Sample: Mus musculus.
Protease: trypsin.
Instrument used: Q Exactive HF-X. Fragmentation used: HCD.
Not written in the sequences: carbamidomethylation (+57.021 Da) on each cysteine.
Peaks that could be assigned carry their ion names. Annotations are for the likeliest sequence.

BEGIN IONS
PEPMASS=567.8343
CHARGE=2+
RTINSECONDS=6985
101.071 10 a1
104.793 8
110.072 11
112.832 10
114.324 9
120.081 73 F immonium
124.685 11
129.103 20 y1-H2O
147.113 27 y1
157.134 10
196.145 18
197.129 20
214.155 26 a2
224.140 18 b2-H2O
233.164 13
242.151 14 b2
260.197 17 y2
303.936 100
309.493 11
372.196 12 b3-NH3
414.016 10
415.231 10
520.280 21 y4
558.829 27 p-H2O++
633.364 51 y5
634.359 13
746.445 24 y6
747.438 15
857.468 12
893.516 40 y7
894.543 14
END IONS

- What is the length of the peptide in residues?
  Peptide length = 9 residues.

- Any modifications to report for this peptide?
  No, there is none to report.

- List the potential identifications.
  QLFLLEMLK - very strong, 99%